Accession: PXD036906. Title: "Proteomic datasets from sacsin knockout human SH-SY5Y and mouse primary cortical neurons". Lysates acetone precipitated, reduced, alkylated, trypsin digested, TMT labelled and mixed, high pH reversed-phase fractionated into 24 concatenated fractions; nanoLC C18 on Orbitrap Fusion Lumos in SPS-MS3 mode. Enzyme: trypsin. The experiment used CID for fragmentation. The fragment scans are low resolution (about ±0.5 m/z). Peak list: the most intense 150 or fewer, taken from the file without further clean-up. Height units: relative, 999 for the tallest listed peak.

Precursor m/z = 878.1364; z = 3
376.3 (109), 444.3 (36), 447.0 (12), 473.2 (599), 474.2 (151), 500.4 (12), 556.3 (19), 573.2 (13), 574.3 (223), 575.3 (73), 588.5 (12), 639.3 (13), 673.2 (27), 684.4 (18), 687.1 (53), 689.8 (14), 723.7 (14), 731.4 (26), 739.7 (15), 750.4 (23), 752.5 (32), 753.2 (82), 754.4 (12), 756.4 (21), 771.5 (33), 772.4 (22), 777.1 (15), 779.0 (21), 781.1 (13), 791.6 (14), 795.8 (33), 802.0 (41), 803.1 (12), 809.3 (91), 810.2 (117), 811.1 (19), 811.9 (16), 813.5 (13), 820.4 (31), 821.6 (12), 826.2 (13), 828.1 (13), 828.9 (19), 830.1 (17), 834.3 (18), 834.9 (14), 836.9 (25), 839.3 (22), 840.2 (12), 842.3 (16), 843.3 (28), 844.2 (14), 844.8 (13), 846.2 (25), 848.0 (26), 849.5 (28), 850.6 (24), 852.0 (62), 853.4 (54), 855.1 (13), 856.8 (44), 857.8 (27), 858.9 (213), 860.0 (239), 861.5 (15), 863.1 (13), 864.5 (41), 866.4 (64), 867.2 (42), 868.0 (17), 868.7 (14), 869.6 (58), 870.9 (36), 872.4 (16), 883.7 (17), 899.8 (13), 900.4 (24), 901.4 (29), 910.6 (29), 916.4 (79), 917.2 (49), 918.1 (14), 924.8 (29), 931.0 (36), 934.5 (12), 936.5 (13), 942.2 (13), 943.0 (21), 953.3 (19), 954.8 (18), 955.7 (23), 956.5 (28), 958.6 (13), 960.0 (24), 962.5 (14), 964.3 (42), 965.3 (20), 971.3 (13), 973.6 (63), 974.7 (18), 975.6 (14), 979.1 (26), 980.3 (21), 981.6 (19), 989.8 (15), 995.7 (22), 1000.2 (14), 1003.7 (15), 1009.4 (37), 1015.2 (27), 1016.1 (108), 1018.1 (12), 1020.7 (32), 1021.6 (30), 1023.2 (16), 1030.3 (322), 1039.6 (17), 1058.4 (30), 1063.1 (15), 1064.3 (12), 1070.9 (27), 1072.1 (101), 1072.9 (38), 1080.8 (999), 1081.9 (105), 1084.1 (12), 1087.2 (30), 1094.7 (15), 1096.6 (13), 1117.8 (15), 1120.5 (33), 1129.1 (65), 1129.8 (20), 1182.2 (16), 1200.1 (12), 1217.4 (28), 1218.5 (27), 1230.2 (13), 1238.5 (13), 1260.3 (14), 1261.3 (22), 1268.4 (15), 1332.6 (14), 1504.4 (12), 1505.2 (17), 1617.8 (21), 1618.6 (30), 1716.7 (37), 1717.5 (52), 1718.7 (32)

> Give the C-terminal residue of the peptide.
Lysine (K).

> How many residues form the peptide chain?
It has 19 residues.

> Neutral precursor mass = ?
M = (m/z − 1.00728) × 3 = 2631.387 Da.

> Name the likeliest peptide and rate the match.
[+229.1629]-LIDSLEWMDDGLVNDITPK[+229.1629], probability 0.99

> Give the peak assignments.
376.3 y1, 473.2 y2, 474.2 y2 13C, 574.3 y3, 575.3 y3 13C, 753.2 b11²⁺, 771.5 b5, 809.3 b12²⁺, 858.9 b13²⁺, 900.4 b6, 916.4 y6, 917.2 y6 13C, 1030.3 b16²⁺, 1080.8 b17²⁺, 1129.1 b18²⁺, 1217.4 b8, 1617.8 b12, 1716.7 b13

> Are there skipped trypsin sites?
No, none.